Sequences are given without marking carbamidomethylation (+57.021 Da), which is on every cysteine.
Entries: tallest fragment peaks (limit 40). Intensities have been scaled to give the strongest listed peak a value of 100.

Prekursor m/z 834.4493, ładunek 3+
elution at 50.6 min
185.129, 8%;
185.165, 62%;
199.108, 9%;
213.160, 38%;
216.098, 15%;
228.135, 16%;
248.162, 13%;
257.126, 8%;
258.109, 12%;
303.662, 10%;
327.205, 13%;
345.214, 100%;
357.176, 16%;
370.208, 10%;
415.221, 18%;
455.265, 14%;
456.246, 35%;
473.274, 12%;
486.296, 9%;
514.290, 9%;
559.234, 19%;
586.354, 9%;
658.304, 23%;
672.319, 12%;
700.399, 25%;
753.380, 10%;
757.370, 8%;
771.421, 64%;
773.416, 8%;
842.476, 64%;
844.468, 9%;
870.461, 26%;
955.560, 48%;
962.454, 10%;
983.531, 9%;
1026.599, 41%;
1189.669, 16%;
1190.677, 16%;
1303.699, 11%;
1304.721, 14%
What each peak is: y3 at 345.214 | y8 at 842.476 | a2 at 185.165 | y9 at 955.560 | y10 at 1026.599 | b2 at 213.160 | y4-NH3 at 456.246 | b9 at 870.461 | y6 at 700.399 | b4 at 415.221 | int(VDAA) at 357.176 | y11 isotope at 1190.677 | y4-H2O²⁺ at 228.135 | y11 at 1189.669 | int(NT) at 216.098 | y4-H2O at 455.265 | y3-H2O at 327.205 | y2 at 248.162 | int(DAA) at 258.109 | y4 at 473.274 | y12 at 1303.699 | int(IAAN) at 370.208 | b8-H2O at 753.380 | a5 at 486.296 | y5 at 586.354 | b10 at 983.531 | b5 at 514.290 | int(PT) at 199.108 | int(AI) at 185.129 | int(AAN) at 257.126
ID: VLSDVDAAVINTNYAIAANLQPTK (confidence 70%); or VLSDVDAAVINTNYALAANLQPTK (confidence 30%)
The I/L forms fit the peaks equally well.
Precursor neutral mass: 2500.326 Da

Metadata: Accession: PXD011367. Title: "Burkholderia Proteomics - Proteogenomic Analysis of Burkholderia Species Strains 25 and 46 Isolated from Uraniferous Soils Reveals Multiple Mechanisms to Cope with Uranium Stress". The biological source of the sample is Burkholderia sp. H5.7(2011). Experimental condition: strain: SRS-46; genome: SAMN08567954; material: cells; treatment: untreated (no uranium); dose: 0 µM uranium; time: 1 day; medium: 4 M medium with 0.04% yeast extract. Protein digestion was performed with trypsin. MS instrument: Q Exactive.